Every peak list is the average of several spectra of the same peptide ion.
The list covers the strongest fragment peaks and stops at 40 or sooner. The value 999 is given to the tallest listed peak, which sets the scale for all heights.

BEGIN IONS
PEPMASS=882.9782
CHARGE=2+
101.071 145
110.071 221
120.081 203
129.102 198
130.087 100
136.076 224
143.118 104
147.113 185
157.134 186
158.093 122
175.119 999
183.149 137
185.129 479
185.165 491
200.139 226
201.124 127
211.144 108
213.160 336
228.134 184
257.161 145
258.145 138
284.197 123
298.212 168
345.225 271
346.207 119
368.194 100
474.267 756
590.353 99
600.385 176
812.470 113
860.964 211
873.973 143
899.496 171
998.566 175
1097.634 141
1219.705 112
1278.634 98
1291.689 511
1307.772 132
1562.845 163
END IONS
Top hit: NLDN[Deamidated]PIVVSPDIGGVVR (95%)
Formula: C77H129N21O26 | Protein's organism: Escherichia coli
Matched peaks: 175.119 = y1; 200.139 = a2; 228.134 = b2; 600.385 = y6; 998.566 = y10; 899.496 = y9; 257.161 = y2-17; 873.973 = prec-18^2; 1097.634 = y11; 1307.772 = y13; 158.093 = y1-17; 812.470 = y8

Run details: Sample organism: Escherichia coli. Fragmentation used: HCD.